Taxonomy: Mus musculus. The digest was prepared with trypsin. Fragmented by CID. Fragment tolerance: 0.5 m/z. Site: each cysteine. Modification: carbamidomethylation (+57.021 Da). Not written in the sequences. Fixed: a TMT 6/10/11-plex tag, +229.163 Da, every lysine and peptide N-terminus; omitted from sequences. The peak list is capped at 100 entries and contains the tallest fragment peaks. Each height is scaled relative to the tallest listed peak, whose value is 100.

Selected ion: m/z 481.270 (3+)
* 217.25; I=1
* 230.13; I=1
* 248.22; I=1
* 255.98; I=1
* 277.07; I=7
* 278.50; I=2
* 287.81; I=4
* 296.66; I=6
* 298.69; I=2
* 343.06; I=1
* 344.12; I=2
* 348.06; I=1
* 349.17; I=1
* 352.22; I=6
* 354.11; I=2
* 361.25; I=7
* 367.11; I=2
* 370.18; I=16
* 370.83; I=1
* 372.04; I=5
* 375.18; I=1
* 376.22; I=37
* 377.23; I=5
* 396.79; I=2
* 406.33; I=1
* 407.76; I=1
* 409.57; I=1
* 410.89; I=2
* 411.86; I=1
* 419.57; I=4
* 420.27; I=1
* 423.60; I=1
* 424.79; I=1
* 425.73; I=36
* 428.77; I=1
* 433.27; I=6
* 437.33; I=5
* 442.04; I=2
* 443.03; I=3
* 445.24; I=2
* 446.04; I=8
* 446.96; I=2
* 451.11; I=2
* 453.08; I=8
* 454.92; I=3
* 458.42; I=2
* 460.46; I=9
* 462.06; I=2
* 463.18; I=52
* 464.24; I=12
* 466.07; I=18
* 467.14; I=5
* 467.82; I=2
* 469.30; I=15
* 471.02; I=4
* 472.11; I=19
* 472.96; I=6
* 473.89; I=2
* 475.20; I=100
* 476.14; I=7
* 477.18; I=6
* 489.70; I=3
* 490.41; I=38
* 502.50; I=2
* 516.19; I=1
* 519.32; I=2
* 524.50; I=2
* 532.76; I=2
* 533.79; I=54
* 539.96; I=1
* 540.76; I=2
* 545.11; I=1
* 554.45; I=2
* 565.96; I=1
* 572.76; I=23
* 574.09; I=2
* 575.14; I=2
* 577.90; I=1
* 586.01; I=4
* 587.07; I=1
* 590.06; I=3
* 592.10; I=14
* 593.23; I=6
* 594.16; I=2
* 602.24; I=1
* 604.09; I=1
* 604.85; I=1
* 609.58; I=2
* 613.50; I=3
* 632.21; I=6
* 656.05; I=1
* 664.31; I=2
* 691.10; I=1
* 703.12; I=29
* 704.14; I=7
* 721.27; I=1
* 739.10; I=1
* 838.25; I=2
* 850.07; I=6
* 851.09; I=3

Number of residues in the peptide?
9 residues long.

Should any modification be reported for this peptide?
None.

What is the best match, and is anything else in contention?
DSSLAFESK
Posterior probability: 0.99
Other contenders: none close

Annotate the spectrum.
370.18,y4(2+)
376.22,y1
377.23,y1 M+1
425.73,b6(2+)
462.06,y6(2+)
463.18,y2
464.24,y2 M+1
475.20,p-18(3+)
490.41,b7(2+)
533.79,b8(2+)
592.10,y3
593.23,y3 M+1
632.21,b4
703.12,b5
704.14,b5 M+1

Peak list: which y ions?
y1, y2, y3, y4 and y6.

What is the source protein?
Serine/threonine-protein kinase MRCK beta (Cdc42bpb, Q7TT50), residues 902 to 910.

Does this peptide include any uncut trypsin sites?
Missed sites: 0.

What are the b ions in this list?
b4, b5, b6, b7 and b8.